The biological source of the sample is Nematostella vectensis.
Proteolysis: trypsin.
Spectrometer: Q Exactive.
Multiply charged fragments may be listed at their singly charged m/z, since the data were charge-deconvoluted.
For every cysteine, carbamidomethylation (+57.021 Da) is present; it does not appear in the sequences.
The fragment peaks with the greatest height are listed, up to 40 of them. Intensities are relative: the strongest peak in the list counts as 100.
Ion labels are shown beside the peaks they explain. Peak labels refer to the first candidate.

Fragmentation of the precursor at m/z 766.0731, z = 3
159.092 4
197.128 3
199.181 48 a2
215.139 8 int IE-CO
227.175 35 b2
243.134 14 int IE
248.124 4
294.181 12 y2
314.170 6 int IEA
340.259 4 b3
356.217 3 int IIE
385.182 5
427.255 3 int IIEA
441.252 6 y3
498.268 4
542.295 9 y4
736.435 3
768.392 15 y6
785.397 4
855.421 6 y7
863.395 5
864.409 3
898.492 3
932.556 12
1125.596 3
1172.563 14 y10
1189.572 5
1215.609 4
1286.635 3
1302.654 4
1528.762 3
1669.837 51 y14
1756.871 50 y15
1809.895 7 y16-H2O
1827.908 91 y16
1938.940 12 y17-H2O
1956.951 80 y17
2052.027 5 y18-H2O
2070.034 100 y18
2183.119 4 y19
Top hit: LIIEASPMRLPGYSPETFFK [high]
Calculated monoisotopic mass: 2295.1973 Da
Explained intensity: 89%
Backbone bonds with an ion: 12 of 19
Organism: Nematostella vectensis
Cleavage: one end was not made by the enzyme